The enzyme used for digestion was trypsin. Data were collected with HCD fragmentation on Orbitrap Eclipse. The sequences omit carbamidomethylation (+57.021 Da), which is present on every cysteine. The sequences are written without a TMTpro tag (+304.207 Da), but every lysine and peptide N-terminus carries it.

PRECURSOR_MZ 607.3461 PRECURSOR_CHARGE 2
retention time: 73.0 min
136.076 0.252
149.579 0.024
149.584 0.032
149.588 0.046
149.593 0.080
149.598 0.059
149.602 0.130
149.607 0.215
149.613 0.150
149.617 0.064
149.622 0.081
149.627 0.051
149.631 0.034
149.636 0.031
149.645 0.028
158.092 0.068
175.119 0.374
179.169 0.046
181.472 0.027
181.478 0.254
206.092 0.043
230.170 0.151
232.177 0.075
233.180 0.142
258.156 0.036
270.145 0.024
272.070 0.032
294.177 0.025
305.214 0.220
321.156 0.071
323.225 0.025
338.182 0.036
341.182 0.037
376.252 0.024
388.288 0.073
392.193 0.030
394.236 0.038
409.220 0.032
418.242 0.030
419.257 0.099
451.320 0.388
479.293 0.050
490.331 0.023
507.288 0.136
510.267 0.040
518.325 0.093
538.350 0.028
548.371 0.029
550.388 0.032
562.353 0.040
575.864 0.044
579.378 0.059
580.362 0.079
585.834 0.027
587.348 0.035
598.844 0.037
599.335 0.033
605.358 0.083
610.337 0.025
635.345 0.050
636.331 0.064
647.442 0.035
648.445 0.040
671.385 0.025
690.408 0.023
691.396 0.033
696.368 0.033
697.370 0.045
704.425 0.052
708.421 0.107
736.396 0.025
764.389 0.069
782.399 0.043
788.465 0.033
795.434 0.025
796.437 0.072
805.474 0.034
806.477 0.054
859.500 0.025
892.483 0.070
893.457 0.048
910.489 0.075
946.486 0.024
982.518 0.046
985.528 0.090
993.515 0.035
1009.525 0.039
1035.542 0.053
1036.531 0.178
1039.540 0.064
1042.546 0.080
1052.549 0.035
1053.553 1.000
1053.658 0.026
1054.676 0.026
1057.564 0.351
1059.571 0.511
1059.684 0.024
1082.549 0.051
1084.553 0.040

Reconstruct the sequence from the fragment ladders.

The 2+ precursor at m/z 607.3461 corresponds to a neutral mass of 1212.678 Da.

For the y series, read from the C-terminus and start from water plus a proton (19.018):
y1 175.119: +156.101 = R
y2 338.182: +163.063 = Y
y3 409.220: +71.038 = A
y4 510.267: +101.047 = T
y6 696.368: +186.101 = a gap that fits S + V (order open)
y7 795.434: +99.066 = V
Subtract the last y ion from the whole peptide (MH+): 418.25 = N with the terminal +304.21

b ions: N-terminus first, starting mass one proton (1.007):
b1 419.257: +418.250 = N with the terminal +304.21
b2 518.325: +99.068 = V
b3 605.358: +87.033 = S
b4 704.425: +99.067 = V
b5 805.474: +101.049 = T
Delta mass, final b ion to full peptide (MH+ minus water): 390.20 = an unread stretch

The peptide NVSVTAYR is the match, with a theoretical mass of 1212.679 Da.

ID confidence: 99%
Fragment annotation: y1 175.119; imm(Y) 136.076; tag ion 305.214; b1 419.257; b2 518.325; b3 605.358; y2-NH3 321.156; y1-NH3 158.092; b4 704.425; y4 510.267; y2 338.182; b3-H2O 587.348; b5 805.474; y6 696.368; y3 409.220; y3-NH3 392.193; y7 795.434; a2 490.331